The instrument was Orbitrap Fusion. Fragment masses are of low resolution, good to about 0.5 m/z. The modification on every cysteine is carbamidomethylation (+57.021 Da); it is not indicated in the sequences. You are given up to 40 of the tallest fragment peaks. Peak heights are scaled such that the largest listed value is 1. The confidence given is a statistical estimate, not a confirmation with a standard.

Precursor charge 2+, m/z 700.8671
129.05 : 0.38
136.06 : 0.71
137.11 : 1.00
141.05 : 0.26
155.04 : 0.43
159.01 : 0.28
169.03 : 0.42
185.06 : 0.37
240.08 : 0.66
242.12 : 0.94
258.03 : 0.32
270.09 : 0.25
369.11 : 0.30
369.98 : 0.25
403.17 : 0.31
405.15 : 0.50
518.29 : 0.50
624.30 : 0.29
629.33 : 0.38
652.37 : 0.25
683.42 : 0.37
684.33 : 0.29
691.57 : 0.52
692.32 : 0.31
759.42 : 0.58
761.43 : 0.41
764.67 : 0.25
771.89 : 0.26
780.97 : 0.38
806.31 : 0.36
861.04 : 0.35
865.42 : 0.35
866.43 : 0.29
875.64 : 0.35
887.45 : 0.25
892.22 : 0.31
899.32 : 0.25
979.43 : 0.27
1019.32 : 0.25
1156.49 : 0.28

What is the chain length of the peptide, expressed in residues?
It contains 11 residues.

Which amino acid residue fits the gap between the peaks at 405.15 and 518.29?
The distance between the peaks is 113.14, which fits the residue mass of leucine or isoleucine (L/I), 113.08.

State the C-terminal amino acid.
The residue is lysine (K).

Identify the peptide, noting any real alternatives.
1. QQEQQLQLYSK[Label:13C(6)15N(2)]	99%

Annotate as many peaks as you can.
y1	155.04
y2	242.12
y3	405.15
y4	518.29
y6	759.42
y7	887.45
y1-H2O	137.11
b2-NH3	240.08
b3-NH3	369.11
b5-H2O	624.30
b7-H2O	865.42
b8-NH3	979.43
prec-H2O^2+	691.57
imm(Y)	136.06

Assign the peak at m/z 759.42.
For m/z 759.42, the assignment is y6: the last 6 residues (LQLYSK), charge 1+.

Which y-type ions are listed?
y1, y2, y3, y4, y6 and y7.

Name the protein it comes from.
Protein FAN (NSMAF, Q92636), residues 8 to 18.